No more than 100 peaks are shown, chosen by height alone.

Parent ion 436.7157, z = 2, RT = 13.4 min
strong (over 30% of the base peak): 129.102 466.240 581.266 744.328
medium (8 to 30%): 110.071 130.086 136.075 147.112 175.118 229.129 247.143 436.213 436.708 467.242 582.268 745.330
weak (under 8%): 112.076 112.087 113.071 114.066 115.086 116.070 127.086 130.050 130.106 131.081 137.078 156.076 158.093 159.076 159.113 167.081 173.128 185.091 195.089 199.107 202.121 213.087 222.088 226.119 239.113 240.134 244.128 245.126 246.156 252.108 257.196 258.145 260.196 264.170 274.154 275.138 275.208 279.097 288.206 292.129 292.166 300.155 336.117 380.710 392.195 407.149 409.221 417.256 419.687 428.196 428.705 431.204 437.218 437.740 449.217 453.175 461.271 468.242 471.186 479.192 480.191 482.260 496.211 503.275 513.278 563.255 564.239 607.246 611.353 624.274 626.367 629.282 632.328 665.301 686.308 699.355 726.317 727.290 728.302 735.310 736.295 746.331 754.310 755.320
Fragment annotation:
175.118	y1
246.156	y2
409.221	y3
466.240	y4
581.266	y5
744.328	y6
292.166	b2
158.093	y1-NH3
229.129	y2-NH3
392.195	y3-NH3
449.217	y4-NH3
563.255	y5-H2O
564.239	y5-NH3
726.317	y6-H2O
274.154	b2-H2O
275.138	b2-NH3
264.170	a2
428.196	precursor-NH3^2
279.097	int. YD
292.129	int. GYA
336.117	int. YDG
112.087	imm R-NH3
136.075	imm Y
137.078	imm Y+i
467.242	y4+i
468.242	y4+2i
582.268	y5+i
745.330	y6+i
746.331	y6+2i
Possible sequences:
  KYDGYAR: very strong
Modifications: none
Formula: C39H57N11O12
Bonds covered: 6 of 6
Protein: Unconventional myosin-Ie (MYO1E, Q12965)
Location: 694-700
Measured neutral mass: 871.417 Da
Order not fixed by the main ion series: none

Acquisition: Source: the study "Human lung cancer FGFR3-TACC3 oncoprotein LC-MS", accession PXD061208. Sampled organism(s): Homo sapiens. RIPA lysis, anti-FLAG M2 bead immunoprecipitation, FASP trypsin digestion; nanoLC (C18, 60 min gradient) on Orbitrap Exploris 480 with FAIMS (-40/-60 V), DDA HCD, label-free. Recorded for this sample: strain: A549; material: cell lysate immunoprecipitate; genotype: FGFR3 overexpression; extract: anti-FLAG immunoprecipitation. Peptides were generated by digestion with trypsin. Fragmentation: HCD; instrument: Orbitrap Exploris 480.